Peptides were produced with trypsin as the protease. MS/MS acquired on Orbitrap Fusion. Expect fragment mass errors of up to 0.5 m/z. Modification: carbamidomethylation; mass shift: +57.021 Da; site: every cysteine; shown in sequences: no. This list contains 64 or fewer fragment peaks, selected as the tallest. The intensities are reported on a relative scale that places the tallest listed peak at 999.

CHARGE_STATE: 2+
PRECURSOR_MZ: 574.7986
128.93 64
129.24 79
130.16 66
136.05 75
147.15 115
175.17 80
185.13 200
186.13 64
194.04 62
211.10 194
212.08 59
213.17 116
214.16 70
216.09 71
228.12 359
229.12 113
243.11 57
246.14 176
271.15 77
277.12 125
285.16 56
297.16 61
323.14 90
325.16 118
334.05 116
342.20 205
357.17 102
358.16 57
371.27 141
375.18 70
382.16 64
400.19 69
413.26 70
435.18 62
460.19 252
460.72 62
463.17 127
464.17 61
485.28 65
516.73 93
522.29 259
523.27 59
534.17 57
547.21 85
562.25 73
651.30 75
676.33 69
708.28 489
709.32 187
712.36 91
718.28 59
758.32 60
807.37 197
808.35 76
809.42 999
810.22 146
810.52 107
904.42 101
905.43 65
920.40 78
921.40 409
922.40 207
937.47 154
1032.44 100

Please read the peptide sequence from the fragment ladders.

For the precursor at m/z 574.7986 in charge state 2+, the neutral mass is 1147.583 Da.

y-ion series, C-terminus onward, starting at 19.018 (water plus a proton):
y1 147.15: +128.13 = K/Q
y2 246.14: +98.99 = V
y3 375.18: +129.04 = E
y4 522.29: +147.11 = F
y5 651.30: +129.01 = E
y6 708.28: +56.98 = G
y7 807.37: +99.09 = V
y8 921.40: +114.03 = N
From the end of the y ladder to the whole peptide (MH+): 227.19 = possibly A + R, or K/Q + V, or L/I + N

From a start of one proton (1.007), the b ions read from the N-terminal end:
b2 228.12: +227.11 = possibly A + R, or K/Q + V, or L/I + N
b3 342.20: +114.08 = N

Sequence with mass gaps: (227.11 Da)NVGEFEV(K/Q).

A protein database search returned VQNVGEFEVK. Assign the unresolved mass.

- VQ: calculated 227.127, observed 227.11
Calculated mass 1147.587 Da; observed 1147.583 Da.

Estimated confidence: almost certain
Matched peaks: y1 (147.15); y2 (246.14); y3 (375.18); y4 (522.29); y5 (651.30); y6 (708.28); y7 (807.37); y8 (921.40); b2 (228.12); b3 (342.20); y3-18 (357.17); y8-17 (904.42); y9-17 (1032.44); b2-17 (211.10); b3-17 (325.16); a4 (413.26); y4 isotope (523.27); y6 isotope (709.32); y7 isotope (808.35); y8-17 isotope (905.43); y8 isotope (922.40)